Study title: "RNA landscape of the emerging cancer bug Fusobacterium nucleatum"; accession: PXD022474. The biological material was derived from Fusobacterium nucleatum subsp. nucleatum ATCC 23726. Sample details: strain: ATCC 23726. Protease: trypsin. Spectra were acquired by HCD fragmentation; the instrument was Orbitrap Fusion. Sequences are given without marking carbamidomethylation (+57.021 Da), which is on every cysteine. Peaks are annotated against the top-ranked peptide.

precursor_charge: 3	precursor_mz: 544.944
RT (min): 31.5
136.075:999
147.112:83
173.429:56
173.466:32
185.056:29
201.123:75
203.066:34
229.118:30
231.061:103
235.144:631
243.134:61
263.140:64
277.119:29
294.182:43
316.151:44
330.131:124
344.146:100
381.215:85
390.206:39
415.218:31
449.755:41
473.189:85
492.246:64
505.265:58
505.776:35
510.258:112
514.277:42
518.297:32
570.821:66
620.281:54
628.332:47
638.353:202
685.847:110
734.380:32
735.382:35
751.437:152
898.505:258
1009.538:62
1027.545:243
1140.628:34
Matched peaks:
147.112 y1
294.182 y2
381.215 y3
510.258 y4
638.353 y5
751.437 y6
898.505 y7
449.755 y7^2
1027.545 y8
514.277 y8^2
1140.628 y9
570.821 y9^2
628.332 y10^2
685.847 y11^2
735.382 y12^2
263.140 b2
492.246 y4-18
1009.538 y8-18
235.144 a2
201.123 int. DI-28
203.066 int. DD-28
229.118 int. DI
231.061 int. DD
243.134 int. IE
277.119 int. EF
330.131 int. VDD
344.146 int. DDI
390.206 int. IEF
473.189 int. DDIE
518.297 int. EFIK
136.075 immonium Y
Proposed peptide: YVDDIEFIKESFK - 99%
Modifications: none | Chemical formula: C77H113N15O24 | Theoretical neutral mass: 1631.8083 Da | Matched intensity: 92% | Bonds covered: 12 of 12 | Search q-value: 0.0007 | Protein match: Peptide chain release factor 1 (prfA, Q8R5W0) | Protein's organism: Fusobacterium nucleatum | Precursor neutral mass: 1631.810 Da | Order not shown by the fragments: none